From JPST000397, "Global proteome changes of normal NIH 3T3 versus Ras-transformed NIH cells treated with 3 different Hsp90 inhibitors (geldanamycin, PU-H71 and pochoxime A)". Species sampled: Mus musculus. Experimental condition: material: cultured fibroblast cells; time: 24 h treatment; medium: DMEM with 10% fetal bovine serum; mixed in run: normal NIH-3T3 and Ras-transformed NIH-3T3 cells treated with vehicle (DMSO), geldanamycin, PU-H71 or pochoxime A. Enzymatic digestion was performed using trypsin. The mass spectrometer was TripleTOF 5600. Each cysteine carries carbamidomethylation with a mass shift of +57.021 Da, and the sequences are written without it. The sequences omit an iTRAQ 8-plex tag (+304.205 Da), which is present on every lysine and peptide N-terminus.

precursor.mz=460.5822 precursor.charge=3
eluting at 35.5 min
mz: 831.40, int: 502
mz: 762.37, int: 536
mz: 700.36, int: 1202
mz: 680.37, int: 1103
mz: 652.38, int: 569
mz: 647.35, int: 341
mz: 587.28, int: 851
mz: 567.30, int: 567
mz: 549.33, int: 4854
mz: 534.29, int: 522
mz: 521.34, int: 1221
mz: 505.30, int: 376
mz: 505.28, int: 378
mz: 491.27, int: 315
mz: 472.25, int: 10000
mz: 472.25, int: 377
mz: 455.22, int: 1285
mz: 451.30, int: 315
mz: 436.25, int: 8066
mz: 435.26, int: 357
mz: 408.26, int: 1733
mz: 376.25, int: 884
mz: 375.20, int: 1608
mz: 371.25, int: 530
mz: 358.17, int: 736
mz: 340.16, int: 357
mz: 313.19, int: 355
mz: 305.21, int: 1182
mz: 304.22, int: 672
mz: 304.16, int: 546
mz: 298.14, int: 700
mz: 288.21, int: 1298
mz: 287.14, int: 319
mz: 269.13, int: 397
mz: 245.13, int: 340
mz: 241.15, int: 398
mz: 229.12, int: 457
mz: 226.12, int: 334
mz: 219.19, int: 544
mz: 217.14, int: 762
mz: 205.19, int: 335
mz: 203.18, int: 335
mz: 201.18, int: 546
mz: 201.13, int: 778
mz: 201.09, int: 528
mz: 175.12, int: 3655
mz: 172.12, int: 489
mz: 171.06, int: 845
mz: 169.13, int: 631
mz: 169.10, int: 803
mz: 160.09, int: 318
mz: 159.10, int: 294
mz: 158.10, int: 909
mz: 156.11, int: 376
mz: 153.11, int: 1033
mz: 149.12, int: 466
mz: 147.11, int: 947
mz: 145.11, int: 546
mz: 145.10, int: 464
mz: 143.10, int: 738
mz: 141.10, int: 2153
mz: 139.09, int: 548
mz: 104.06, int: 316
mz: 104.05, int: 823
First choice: MLMLDPAER (0.99)
Bonds covered: 8 of 8 | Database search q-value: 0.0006 | Protein: Peripheral plasma membrane protein CASK (Cask, O70589) | Position in protein: 256-264 | Measured neutral mass: 1378.725 Da | Order not fixed by the main ion series: none
Peak labels: 104.05 [immonium M]; 158.10 [y1-NH3]; 169.10 [int(PA)]; 175.12 [y1]; 201.09 [int(AE)]; 201.13 [int(LD-CO)]; 217.14 [int(LM-CO)]; 229.12 [int(LD)]; 245.13 [int(LM)]; 287.14 [y2-NH3]; 304.16 [y2]; 305.21 [whole tag]; 358.17 [y3-NH3]; 375.20 [y3]; 408.26 [a1]; 436.25 [b1]; 455.22 [y4-NH3]; 472.25 [y4]; 521.34 [a2]; 549.33 [b2]; 587.28 [y5]; 652.38 [a3]; 680.37 [b3]; 700.36 [y6]; 831.40 [y7]